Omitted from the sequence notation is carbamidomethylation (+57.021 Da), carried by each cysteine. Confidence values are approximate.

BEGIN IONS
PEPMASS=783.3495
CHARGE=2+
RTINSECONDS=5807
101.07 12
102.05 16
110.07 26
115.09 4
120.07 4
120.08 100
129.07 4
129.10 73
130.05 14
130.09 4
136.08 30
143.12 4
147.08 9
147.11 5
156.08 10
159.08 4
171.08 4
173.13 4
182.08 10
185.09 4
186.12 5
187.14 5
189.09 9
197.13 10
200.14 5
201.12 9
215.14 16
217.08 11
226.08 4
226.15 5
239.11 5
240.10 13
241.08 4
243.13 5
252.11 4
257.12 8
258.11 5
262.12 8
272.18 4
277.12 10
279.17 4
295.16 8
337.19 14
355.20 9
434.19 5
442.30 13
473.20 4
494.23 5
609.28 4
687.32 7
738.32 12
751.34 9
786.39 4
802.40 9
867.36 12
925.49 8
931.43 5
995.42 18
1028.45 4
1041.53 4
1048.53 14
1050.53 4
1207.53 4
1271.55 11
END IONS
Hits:
* M(+15.99)PHNLEEQFEIY [75%]
* something unlisted [25%]
Precursor neutral mass: 1564.684 Da
Fragment ions: 101.07 Q immonium; 102.05 E immonium; 110.07 H immonium; 120.08 F immonium; 136.08 Y immonium; 182.08 y1; 295.16 y2; 434.19 b7++; 494.23 int HNLE; 609.28 b5; 738.32 b6; 867.36 b7; 995.42 b8; 1207.53 b10-CH4SO

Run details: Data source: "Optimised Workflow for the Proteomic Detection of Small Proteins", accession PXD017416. The sample material stems from Bacillus subtilis subsp. subtilis str. 168. Recorded for this sample: strain: 168 trp+; material: cells (intracellular proteins); extract: Lys-C digest; method: Q Exactive, HCD. The spectra were recorded with HCD fragmentation.